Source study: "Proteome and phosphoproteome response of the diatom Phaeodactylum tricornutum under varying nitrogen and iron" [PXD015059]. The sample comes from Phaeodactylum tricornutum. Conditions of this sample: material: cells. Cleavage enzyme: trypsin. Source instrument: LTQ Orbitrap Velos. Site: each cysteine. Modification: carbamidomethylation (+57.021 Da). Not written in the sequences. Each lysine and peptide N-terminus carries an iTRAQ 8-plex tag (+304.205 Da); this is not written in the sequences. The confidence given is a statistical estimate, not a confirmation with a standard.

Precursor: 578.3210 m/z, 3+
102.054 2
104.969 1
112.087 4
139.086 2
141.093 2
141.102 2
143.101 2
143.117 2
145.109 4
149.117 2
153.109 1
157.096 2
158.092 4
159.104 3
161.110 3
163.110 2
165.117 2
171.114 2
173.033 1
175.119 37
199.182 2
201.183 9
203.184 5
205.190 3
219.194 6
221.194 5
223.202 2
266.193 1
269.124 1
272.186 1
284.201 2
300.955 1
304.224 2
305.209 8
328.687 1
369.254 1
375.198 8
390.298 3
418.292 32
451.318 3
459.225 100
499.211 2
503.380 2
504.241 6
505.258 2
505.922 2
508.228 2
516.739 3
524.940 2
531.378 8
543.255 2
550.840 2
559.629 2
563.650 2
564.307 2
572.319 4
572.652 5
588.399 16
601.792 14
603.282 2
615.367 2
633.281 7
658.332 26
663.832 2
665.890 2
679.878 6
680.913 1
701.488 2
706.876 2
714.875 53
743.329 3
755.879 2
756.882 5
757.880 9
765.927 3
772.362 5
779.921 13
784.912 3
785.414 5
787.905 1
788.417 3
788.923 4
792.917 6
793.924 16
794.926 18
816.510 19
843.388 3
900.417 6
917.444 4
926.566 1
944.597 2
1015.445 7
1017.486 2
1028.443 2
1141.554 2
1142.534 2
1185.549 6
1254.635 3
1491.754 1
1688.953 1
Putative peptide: LLGLDGAREEAER - 99%
Modifications: only the fixed ones
Mass error: -0.6 ppm
Share of listed intensity explained: 59%
Bonds covered: 9 of 12
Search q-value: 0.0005
Neutral mass: 1731.941 Da
Stretches of unproven order: G6-R8, A11-E12
Annotation: 459.225 is y8++, 175.119 is y1, 418.292 is b1, 658.332 is y12++, 816.510 is b5, 588.399 is b3, 601.792 is y11++, 779.921 is b12++, 375.198 is y3, 531.378 is b2, 633.281 is y5, 1015.445 is y9-NH3, 679.878 is b10++, 1185.549 is y11-NH3, 504.241 is y4, 900.417 is y8-NH3, 772.362 is y6-NH3, 572.652 is precursor-NH3+++, 112.087 is imm. R-NH3, 572.319 is precursor-H2O+++, 158.092 is y1-NH3, 917.444 is y8, 516.739 is y9++, 390.298 is a1, 843.388 is y7-NH3, 508.228 is y9-NH3++, 701.488 is b4, 503.380 is a2, 102.054 is imm. E, 550.840 is b8++, 171.114 is int(LG), 615.367 is b9++, 143.117 is int(LG-CO), 926.566 is b7-H2O